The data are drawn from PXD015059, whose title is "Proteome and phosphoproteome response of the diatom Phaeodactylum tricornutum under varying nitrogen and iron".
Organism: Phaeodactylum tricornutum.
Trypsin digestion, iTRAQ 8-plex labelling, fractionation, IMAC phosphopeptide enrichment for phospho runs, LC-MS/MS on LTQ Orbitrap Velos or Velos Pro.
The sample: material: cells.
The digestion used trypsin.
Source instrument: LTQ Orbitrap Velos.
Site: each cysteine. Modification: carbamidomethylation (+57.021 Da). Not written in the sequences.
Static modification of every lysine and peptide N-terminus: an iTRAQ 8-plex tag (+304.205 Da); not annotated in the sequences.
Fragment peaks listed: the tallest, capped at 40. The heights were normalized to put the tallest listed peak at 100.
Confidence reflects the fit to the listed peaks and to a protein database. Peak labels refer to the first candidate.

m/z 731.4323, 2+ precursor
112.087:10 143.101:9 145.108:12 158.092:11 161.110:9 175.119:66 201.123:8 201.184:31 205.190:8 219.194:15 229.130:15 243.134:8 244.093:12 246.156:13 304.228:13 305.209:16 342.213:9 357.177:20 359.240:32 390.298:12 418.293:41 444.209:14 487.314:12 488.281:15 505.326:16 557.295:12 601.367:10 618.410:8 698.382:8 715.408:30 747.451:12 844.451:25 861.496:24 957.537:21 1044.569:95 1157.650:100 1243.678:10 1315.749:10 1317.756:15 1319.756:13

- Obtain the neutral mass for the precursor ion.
  By the relation M = (m/z − 1.00728) × 2, M is 1460.850 Da.

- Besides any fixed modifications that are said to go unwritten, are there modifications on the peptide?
  The answer is no.

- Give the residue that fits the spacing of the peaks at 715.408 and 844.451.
  A gap of 129.043 fits glutamate (E), residue mass 129.043.

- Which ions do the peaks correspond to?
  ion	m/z
y9	1044.569
y1	175.119
b1	418.293
y3	359.240
y6	715.408
y7	844.451
b5	861.496
y8	957.537
int IEN	357.177
b2	505.326
y4	488.281
y2-NH3	229.130
int SIEN	444.209
y2	246.156
int EN	244.093
a1	390.298
b4	747.451
b2-H2O	487.314
y1-NH3	158.092
imm R-NH3	112.087
y5	601.367
y3-NH3	342.213
y6-NH3	698.382
int IE	243.134
int SI	201.123
b3	618.410

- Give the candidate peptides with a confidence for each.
  - ISIENIELAR (prob. 99%)

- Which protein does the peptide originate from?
  Uncharacterized protein (PTTT1_LOCUS7351, A0A8J9S3F7), residues 190 to 199.

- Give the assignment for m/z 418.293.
  Ion b1 is the peak at m/z 418.293: the first residue (I), charge 1+.

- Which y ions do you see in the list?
  y1, y2, y3, y4, y5, y6, y7, y8 and y9.